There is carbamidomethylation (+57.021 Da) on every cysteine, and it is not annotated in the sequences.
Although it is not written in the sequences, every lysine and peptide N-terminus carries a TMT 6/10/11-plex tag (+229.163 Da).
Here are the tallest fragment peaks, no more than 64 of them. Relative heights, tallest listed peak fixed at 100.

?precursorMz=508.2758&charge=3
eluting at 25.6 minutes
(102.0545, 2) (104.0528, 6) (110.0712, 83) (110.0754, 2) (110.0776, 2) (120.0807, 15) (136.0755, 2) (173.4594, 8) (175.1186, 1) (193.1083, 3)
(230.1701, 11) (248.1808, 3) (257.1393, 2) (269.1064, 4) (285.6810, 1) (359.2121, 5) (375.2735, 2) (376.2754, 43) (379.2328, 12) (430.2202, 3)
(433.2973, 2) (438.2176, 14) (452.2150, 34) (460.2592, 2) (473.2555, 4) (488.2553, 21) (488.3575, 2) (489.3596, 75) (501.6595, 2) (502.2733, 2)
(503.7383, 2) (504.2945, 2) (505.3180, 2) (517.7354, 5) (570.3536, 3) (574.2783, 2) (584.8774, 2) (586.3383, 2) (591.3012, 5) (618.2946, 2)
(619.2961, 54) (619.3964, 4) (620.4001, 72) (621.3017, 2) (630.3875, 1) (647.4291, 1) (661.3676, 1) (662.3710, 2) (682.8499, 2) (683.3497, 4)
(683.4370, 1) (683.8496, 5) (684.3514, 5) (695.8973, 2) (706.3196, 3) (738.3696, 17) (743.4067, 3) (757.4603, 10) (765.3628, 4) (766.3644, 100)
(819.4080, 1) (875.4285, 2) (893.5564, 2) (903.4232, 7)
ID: EEMFHMLK (secure)
Modified residues: only the fixed ones
Molecular formula: C63[13C]8H113N13[15N]2O17S2
Theoretical neutral mass: 1521.8089 Da
Bonds covered: 7 of 7
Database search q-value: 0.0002
Protein match: Calaxin (CLXN, Q9HAE3)
Species: Homo sapiens
Stretches of unproven order: none
Identified fragments: 766.3644 -> b4; 110.0712 -> imm H; 489.3596 -> y2; 620.4001 -> y3; 619.2961 -> b3; 376.2754 -> y1; 452.2150 -> b5(2+); 488.2553 -> b2; 738.3696 -> a4; 120.0807 -> imm F; 379.2328 -> y4(2+); 230.1701 -> cleaved tag; 757.4603 -> y4; 903.4232 -> b5; 104.0528 -> imm M; 517.7354 -> b6(2+); 591.3012 -> a3; 359.2121 -> b1; 269.1064 -> HM internal; 460.2592 -> a2; 102.0545 -> imm E; 875.4285 -> a5; 574.2783 -> b7(2+); 502.2733 -> parent-H2O(3+)

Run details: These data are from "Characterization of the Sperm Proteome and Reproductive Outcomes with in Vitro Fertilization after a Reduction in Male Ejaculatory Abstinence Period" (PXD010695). The sample was sourced from Homo sapiens. Sample details: material: sperm from semen; clinical group: normal. The digestion used trypsin. Fragmentation by HCD; spectra measured on Orbitrap Fusion.